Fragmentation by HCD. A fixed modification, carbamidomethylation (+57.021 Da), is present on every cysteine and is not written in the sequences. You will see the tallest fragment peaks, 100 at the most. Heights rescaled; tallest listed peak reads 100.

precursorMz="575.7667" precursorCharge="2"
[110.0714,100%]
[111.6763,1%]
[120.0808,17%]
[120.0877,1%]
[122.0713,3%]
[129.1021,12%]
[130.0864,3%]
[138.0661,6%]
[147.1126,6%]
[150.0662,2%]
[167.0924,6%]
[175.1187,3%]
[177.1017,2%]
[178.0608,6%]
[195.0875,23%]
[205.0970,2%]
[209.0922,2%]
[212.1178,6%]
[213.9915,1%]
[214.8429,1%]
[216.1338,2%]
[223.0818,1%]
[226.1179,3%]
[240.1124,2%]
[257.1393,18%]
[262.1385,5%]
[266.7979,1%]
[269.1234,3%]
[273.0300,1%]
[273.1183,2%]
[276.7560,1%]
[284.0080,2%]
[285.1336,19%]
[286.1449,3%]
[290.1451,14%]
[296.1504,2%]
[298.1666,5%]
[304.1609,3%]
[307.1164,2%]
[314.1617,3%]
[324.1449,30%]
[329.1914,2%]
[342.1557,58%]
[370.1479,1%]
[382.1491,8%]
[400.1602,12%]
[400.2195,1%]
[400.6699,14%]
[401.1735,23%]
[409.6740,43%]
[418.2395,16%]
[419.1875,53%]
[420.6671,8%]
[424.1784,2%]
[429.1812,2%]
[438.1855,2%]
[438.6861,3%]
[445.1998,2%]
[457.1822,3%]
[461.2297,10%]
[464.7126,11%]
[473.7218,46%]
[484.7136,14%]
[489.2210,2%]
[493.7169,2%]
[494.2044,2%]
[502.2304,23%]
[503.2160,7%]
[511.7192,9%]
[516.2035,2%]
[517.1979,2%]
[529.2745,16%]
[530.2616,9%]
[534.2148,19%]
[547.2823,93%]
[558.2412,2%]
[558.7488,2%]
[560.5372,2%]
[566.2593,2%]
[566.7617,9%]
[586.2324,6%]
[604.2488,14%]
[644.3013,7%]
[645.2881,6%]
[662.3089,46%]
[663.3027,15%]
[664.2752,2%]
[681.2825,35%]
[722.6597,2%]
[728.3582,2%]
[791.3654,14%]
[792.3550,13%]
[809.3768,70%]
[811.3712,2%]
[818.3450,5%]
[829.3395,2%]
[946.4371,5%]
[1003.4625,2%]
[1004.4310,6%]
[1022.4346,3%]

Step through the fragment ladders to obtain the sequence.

Precursor (2+) at m/z 575.7667: neutral mass 1149.519 Da.

We read the y series from the C-terminus, starting from water plus a proton (19.018):
y1 147.1126: +128.0948 = K
y2 262.1385: +115.0259 = D
y3 418.2395: +156.1010 = R
y4 547.2823: +129.0428 = E
y5 662.3089: +115.0266 = D
y6 809.3768: +147.0679 = F
y7 946.4371: +137.0603 = H
y8 1003.4625: +57.0254 = G
Difference between MH+ and the last y ion: 147.06 = F

b ladder, starting at 1.007 for a proton, read from the N-terminus:
b2 205.0970: +204.0897 = possibly F + G (order not shown)
b3 342.1557: +137.0587 = H
b4 489.2210: +147.0653 = F
b5 604.2488: +115.0278 = D

The peptide comes out as FGHFDERDK, calculated mass 1149.520 Da.

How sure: 99%
Assigned peaks:
mz,ion
110.0714,immonium H
120.0808,immonium F
129.1021,y1-H2O
130.0864,y1-NH3
147.1126,y1
167.0924,internal GH-CO
177.1017,a2
195.0875,internal GH
205.0970,b2
257.1393,internal HF-CO
262.1385,y2
285.1336,internal HF
314.1617,a3
324.1449,b3-H2O
342.1557,b3
400.1602,internal HFD
418.2395,y3
445.1998,b7++
457.1822,internal GHFD
461.2297,a4
464.7126,y7-H2O++
473.7218,y7++
489.2210,b4
494.2044,b8-NH3++
502.2304,y8++
516.2035,internal DERD
529.2745,y4-H2O
547.2823,y4
566.7617,precursor-H2O++
604.2488,b5
644.3013,y5-H2O
645.2881,y5-NH3
662.3089,y5
791.3654,y6-H2O
792.3550,y6-NH3
809.3768,y6
946.4371,y7
1003.4625,y8